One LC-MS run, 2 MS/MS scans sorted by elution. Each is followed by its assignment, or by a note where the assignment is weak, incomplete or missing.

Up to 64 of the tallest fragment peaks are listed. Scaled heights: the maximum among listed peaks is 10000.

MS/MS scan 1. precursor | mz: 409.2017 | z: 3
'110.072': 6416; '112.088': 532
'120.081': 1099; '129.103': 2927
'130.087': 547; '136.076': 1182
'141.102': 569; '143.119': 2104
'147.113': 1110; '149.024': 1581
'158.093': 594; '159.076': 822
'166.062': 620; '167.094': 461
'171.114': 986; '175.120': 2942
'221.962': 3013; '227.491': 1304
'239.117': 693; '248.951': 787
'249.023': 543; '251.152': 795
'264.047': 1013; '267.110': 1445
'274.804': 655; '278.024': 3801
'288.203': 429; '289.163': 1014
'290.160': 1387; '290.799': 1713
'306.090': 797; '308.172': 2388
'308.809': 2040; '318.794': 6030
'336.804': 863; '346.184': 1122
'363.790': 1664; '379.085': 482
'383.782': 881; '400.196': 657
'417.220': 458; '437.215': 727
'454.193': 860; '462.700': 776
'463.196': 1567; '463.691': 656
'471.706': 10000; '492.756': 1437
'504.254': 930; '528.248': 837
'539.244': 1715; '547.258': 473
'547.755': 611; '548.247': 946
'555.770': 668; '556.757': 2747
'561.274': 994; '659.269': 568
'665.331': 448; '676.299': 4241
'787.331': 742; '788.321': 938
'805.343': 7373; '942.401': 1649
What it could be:
1) LGIHED(+57.02)SQNR (moderate)
Peak identities: {"175.12": "y1+", "289.16": "y2+", "417.22": "y3+", "504.25": "y4+", "676.30": "y5+", "805.34": "y6+", "942.40": "y7+", "471.71": "y7++", "528.25": "y8++", "556.76": "y9++", "171.11": "b2+", "158.09": "y1-NH3+", "400.20": "y3-NH3+", "659.27": "y5-NH3+", "787.33": "y6-H2O+", "788.32": "y6-NH3+", "462.70": "y7-H2O++", "463.20": "y7-NH3++", "547.76": "y9-H2O++", "548.25": "y9-NH3++", "143.12": "a2+", "251.15": "int IH", "267.11": "int HE", "308.17": "int GIH", "437.22": "int GIHE", "110.07": "imm. H", "112.09": "imm. R-NH3"}

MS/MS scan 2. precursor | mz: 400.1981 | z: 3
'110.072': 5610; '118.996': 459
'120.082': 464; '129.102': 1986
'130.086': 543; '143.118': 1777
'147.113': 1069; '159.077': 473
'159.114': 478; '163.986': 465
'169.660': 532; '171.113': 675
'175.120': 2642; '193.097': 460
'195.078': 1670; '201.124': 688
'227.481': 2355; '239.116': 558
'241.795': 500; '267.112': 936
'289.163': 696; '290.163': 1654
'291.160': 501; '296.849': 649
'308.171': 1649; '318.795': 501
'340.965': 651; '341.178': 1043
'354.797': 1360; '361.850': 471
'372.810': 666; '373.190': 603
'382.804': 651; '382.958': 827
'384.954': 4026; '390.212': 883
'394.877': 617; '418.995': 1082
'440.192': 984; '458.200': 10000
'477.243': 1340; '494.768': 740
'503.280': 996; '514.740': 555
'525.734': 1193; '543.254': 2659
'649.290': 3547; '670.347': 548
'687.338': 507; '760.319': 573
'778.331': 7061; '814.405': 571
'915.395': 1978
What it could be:
1) LGIHED(+57.02)STNR (moderate)
Peak identities: {"175.12": "y1+", "289.16": "y2+", "390.21": "y3+", "477.24": "y4+", "649.29": "y5+", "778.33": "y6+", "915.40": "y7+", "458.20": "y7++", "514.74": "y8++", "543.25": "y9++", "171.11": "b2+", "760.32": "y6-H2O+", "143.12": "a2+", "239.12": "int HE-CO", "267.11": "int HE", "308.17": "int GIH", "110.07": "imm. H"}

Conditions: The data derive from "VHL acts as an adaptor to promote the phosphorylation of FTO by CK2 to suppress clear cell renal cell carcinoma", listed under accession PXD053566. Organism(s): Homo sapiens. Protease used: trypsin. Precursors were fragmented using HCD; instrument: Q Exactive HF.